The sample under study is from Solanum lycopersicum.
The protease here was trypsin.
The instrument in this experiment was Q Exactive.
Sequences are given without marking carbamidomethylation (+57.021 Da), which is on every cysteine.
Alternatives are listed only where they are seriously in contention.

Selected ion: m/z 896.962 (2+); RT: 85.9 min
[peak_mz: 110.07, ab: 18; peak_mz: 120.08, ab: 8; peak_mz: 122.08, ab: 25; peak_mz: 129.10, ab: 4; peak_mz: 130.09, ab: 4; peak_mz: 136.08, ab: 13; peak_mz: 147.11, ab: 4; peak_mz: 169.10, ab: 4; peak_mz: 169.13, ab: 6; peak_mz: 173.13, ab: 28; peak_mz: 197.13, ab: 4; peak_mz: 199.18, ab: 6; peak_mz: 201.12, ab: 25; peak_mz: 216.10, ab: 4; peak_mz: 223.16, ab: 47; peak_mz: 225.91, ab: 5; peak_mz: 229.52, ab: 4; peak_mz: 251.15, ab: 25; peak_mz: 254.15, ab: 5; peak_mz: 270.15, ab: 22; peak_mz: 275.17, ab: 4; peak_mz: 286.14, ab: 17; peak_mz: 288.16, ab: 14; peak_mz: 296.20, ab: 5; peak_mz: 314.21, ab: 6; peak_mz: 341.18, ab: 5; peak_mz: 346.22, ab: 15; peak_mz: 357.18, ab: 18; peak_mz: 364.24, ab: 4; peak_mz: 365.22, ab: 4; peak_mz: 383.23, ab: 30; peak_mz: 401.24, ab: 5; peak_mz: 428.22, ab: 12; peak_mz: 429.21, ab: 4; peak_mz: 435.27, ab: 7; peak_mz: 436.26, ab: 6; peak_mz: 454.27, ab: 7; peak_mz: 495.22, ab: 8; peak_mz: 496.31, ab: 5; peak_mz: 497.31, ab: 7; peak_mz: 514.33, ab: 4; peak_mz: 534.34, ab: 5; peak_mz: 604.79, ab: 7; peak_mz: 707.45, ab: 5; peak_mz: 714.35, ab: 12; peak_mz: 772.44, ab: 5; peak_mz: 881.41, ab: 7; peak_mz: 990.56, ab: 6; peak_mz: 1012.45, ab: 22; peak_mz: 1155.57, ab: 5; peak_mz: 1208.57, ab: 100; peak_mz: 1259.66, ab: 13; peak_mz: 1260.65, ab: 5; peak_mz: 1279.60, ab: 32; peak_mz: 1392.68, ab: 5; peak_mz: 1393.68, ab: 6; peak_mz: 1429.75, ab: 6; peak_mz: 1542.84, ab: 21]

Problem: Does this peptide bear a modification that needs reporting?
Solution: Nope.

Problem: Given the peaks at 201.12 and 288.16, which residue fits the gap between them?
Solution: They sit 87.04 apart, and that matches serine (S) (residue mass 87.03).

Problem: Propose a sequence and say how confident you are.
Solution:
1. SISLLAPVMGSEITCSK (confidence 99%)

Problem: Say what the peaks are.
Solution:
147.11 → y1
495.22 → y4
881.41 → y8
1012.45 → y9
1208.57 → y11
604.79 → y11^2
1279.60 → y12
1392.68 → y13
201.12 → b2
288.16 → b3
401.24 → b4
514.33 → b5
129.10 → y1-H2O
130.09 → y1-NH3
270.15 → b3-H2O
383.23 → b4-H2O
496.31 → b5-H2O
173.13 → a2
169.10 → AP internal
169.13 → PV-CO internal
197.13 → PV internal
296.20 → ISL-H2O internal
314.21 → ISL internal
1393.68 → y13 iso1